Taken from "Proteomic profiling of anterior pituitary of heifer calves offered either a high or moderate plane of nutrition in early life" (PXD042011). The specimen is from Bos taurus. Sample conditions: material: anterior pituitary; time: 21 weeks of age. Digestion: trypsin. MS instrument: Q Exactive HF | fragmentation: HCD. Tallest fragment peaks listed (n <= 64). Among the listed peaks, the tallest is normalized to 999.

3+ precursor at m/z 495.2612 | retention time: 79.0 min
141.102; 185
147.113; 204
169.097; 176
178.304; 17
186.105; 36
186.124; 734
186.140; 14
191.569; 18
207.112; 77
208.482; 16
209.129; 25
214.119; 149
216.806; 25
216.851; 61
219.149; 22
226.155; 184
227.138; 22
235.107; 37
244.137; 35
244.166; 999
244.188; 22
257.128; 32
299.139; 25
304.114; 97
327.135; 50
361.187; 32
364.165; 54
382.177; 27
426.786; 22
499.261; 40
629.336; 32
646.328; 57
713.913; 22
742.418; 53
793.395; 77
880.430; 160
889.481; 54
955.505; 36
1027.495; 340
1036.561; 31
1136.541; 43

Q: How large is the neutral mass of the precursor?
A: A neutral mass of 1482.762 Da follows from (m/z − 1.00728) × 3.

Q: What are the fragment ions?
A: y2 244.166 | a2 186.124 | y1 147.113 | y2-18 226.155 | b2 214.119 | FS-28 internal 207.112 | y7 889.481 | FSF-18 internal 364.165 | y6 742.418 | LNRD internal 499.261 | FS internal 235.107 | y5 629.336 | b3 361.187 | y8 1036.561 | FSF internal 382.177 | y2-17 227.138

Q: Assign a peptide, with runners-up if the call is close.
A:
1. NVFSFFLNRDPK	firm

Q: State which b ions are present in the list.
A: b2 and b3.

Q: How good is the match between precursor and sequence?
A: The calculated m/z equals 495.2613; accordingly, the error equals -0.1 ppm.